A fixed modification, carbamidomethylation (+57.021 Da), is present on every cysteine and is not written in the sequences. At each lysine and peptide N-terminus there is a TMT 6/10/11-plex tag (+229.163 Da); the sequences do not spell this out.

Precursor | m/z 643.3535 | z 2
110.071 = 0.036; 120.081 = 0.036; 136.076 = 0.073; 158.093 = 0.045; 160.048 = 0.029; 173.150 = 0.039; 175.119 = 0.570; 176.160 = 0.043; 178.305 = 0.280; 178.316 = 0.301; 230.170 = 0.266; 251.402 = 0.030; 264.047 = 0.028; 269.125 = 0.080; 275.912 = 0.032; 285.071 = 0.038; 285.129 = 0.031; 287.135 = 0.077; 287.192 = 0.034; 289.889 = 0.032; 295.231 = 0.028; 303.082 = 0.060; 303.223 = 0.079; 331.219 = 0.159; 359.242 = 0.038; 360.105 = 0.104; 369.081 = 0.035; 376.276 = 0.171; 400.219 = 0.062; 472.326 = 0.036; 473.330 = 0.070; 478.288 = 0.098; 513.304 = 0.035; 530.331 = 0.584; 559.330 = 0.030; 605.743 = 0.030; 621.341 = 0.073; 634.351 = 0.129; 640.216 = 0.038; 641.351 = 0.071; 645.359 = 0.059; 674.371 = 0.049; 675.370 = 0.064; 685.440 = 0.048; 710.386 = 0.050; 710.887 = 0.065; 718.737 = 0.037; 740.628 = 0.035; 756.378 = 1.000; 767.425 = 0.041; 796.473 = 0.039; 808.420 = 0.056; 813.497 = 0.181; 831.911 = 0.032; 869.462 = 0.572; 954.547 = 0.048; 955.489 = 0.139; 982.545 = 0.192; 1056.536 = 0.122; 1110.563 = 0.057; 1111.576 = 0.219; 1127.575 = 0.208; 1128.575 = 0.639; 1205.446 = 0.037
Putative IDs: {"TFYDLLER": "99%"}
PTMs: only the fixed ones
Monoisotopic mass: 1284.6917 Da
Error: +0.6 ppm
Precursor neutral mass: 1284.692 Da
Peak labels:
| m/z | ion |
|---|---|
| 120.081 | F immonium |
| 136.076 | Y immonium |
| 158.093 | y1-NH3 |
| 175.119 | y1 |
| 230.170 | intact tag |
| 287.135 | y2-NH3 |
| 303.223 | a1 |
| 331.219 | b1 |
| 400.219 | y3-NH3 |
| 478.288 | b2 |
| 513.304 | y4-NH3 |
| 530.331 | y4 |
| 634.351 | p-H2O(2+) |
| 641.351 | b3 |
| 645.359 | y5 |
| 756.378 | b4 |
| 808.420 | y6 |
| 869.462 | b5 |
| 954.547 | a6 |
| 955.489 | y7 |
| 982.545 | b6 |

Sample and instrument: The biological material was derived from Arabidopsis thaliana. Recorded for this sample: strain: Col-4; material: seedlings; genotype: wild type; medium: half-strength Murashige and Skoog, 1% sucrose, agar; fraction: 5. The proteins were cleaved with trypsin. The instrument in this experiment was Orbitrap Fusion Lumos; ions were fragmented by HCD.